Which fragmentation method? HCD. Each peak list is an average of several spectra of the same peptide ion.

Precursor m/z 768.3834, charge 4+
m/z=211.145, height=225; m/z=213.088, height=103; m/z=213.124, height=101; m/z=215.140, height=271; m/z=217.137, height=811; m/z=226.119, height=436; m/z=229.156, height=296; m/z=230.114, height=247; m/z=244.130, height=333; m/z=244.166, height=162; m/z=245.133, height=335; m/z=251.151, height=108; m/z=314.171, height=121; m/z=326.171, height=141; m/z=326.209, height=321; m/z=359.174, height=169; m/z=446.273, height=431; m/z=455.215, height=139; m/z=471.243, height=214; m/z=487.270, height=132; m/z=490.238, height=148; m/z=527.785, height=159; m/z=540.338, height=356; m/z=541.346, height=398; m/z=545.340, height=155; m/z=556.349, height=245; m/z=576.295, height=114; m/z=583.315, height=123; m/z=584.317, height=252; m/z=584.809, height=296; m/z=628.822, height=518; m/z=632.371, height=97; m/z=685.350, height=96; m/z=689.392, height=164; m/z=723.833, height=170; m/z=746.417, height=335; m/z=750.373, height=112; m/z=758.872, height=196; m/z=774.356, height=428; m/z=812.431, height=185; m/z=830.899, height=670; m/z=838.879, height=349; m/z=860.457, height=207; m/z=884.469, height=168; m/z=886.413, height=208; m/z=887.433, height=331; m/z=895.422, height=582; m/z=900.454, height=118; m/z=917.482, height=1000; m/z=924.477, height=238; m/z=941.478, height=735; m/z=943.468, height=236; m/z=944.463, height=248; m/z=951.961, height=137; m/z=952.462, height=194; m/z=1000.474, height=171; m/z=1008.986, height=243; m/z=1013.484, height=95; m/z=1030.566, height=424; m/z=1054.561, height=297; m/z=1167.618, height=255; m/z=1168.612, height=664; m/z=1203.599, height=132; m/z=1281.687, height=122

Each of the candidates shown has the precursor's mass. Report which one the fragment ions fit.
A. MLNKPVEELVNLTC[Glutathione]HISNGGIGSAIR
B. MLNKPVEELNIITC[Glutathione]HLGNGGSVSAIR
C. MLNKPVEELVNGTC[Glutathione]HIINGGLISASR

Answer B: MLNKPVEELNIITC[Glutathione]HLGNGGSVSAIR. Ion types: b and y; matched: 12 for A, 26 for B and 12 for C.

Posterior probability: 99%
Identified fragments: {"y4": 446.273, "y5": 545.340, "y6": 632.371, "y7": 689.392, "y8": 746.417, "y9": 860.457, "y10": 917.482, "y11": 1030.566, "y12": 1167.618, "y14++": 838.879, "y15++": 895.422, "y16++": 951.961, "y17++": 1008.986, "b2": 245.133, "b3": 359.174, "b4": 487.270, "b5": 584.317, "b7": 812.431, "b8": 941.478, "b8++": 471.243, "b9": 1054.561, "b9++": 527.785, "b10": 1168.612, "b10++": 584.809, "b11": 1281.687, "b14++": 952.462, "y10-NH3": 900.454, "y15-H2O++": 886.413, "y17-NH3++": 1000.474, "b10-NH3++": 576.295, "a2": 217.137, "int IT": 215.140, "int GSV-H2O": 226.119, "int GSV": 244.130, "int HL": 251.151, "int PVE": 326.171, "int PVEE": 455.215}